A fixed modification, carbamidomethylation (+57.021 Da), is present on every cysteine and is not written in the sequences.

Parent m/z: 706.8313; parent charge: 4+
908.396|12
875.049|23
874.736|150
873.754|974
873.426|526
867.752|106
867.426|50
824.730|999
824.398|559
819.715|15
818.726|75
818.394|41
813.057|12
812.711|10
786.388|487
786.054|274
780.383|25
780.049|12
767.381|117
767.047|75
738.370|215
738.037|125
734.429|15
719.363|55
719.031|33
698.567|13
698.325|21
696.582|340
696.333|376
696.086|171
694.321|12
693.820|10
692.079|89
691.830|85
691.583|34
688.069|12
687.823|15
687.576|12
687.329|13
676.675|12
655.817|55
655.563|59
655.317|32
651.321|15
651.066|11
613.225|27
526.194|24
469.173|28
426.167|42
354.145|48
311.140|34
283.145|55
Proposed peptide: [Carbamyl]-YFDGSGGNNHAVEHYRETGYPLAVK
Confidence: very low
Neutral mass: 2823.296 Da
Peak identities:
b2+	354.145
b3+	469.173
b4+	526.194
b5+	613.225
y24++++	655.317
y24++++ 13C	655.563
y24++++ 13C2	655.817
y19+++	719.031
y19+++ 13C	719.363
y20+++	738.037
y20+++ 13C	738.370
y21+++	767.047
y21+++ 13C	767.381
y22+++	786.054
y22+++ 13C	786.388
y23+++	824.398
y23+++ 13C	824.730
y24+++	873.426
y24+++ 13C	873.754

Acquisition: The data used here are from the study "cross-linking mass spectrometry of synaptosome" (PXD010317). The biological source of the sample is Mus musculus. Sample details: run type: fraction series; strain: C57BL/6; material: hippocampus; extract: synaptosome fraction; treatment: DSSO cross-linking; fraction: SCX fraction 19. Digestion was done with trypsin. The instrument was LTQ Orbitrap Elite, and the fragmentation method was CID.